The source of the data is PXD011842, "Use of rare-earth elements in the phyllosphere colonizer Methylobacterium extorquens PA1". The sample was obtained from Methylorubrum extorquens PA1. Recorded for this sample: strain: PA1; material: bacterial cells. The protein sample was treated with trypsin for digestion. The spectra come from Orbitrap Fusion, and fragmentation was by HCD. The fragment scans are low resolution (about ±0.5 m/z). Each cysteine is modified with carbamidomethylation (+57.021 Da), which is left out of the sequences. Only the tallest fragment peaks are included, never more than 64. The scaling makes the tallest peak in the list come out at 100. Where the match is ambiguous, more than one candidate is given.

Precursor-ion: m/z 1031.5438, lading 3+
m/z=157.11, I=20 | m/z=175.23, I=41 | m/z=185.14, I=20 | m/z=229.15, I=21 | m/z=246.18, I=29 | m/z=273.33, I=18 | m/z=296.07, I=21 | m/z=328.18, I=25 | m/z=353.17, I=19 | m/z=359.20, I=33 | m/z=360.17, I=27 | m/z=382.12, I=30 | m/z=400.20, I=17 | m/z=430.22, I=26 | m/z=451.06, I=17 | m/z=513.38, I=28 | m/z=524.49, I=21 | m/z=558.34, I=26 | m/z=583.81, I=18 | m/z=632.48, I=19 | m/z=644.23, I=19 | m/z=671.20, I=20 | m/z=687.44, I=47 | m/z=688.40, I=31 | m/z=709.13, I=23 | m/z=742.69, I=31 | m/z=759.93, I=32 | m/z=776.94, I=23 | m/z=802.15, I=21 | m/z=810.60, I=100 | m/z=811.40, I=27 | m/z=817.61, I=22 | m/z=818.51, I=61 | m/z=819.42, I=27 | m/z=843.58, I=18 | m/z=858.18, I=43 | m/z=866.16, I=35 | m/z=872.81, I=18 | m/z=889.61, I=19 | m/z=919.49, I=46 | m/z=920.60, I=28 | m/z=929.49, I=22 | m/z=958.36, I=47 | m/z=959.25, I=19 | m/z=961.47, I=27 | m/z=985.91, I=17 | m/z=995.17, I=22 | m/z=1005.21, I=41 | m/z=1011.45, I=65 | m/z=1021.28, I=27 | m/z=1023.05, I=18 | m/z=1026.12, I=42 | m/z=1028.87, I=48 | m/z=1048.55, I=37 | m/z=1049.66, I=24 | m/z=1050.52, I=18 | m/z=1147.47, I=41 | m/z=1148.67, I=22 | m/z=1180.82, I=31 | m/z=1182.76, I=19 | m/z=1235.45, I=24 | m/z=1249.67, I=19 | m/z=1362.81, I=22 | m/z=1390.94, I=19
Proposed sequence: ALMDLSVAEHLPLGNGILTVETMEQALAR - 0.99
Elemental formula: C134H226N36O43S2 | Theoretical neutral mass: 3091.6046 Da | Bonds covered: 13 of 28 | Protein: 6,7-dimethyl-8-ribityllumazine synthase (ribH, A9VYV8)
Peak labels: {"y1": 175.23, "y2": 246.18, "y3": 359.20, "y4": 430.22, "y5": 558.34, "y6": 687.44, "y7": 818.51, "y8": 919.49, "y9": 1048.55, "y10": 1147.47, "b2": 185.14, "b11": 1180.82, "b13": 1390.94, "b20^2+": 1023.05, "y2-17": 229.15, "a12": 1249.67, "a13": 1362.81, "a2 or y1-18": 157.11, "y7 isotope": 819.42, "y8 isotope": 920.60, "y9 isotope": 1049.66}